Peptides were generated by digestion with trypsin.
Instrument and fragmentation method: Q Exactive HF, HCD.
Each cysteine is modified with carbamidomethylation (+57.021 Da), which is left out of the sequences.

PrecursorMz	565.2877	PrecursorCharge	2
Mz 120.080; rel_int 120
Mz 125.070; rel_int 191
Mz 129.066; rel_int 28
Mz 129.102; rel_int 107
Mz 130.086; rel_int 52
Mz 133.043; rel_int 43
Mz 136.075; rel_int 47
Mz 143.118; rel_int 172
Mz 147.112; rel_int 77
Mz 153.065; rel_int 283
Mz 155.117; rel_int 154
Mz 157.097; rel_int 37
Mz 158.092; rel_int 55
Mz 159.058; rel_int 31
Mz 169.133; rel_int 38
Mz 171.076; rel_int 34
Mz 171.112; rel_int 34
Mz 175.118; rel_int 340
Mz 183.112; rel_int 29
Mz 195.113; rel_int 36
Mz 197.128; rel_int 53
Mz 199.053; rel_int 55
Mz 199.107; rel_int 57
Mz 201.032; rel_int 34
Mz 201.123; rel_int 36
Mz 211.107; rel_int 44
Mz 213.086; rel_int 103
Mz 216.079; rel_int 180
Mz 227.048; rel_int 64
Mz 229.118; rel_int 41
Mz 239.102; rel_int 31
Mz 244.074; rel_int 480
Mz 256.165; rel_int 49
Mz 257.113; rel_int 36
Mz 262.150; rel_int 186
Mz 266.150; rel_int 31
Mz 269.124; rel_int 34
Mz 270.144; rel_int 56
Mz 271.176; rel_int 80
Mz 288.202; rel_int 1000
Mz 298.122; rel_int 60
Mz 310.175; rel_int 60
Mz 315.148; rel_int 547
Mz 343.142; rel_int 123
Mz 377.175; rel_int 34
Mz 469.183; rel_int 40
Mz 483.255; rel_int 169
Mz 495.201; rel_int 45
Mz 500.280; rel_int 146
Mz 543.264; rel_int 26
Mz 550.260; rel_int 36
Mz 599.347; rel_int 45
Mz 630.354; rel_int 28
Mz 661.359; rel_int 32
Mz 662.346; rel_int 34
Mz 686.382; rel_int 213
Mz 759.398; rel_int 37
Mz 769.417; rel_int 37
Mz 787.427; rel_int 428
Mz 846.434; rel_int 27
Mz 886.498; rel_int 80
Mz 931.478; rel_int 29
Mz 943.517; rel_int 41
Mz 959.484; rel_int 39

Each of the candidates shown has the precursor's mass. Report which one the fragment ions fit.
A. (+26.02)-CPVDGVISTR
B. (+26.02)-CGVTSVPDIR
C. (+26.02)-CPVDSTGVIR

B, i.e. (+26.02)-CGVTSVPDIR. b and y ions matched to peaks: 2 for A, 10 for B and 3 for C.

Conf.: 0.90
Fragment assignments:
129.102 → internal-GV-CO
133.043 → imm C(cam)
157.097 → internal-GV
158.092 → y1-NH3
159.058 → a1
169.133 → internal-VP-CO
175.118 → y1
183.112 → internal-VT-H2O
197.128 → internal-VP
201.123 → internal-VT
213.086 → internal-PD
216.079 → a2
229.118 → internal-DI
244.074 → b2
271.176 → y2-NH3
288.202 → y2
315.148 → a3
343.142 → b3
483.255 → y4-NH3
500.280 → y4
599.347 → y5
686.382 → y6
769.417 → y7-H2O
787.427 → y7
886.498 → y8
943.517 → y9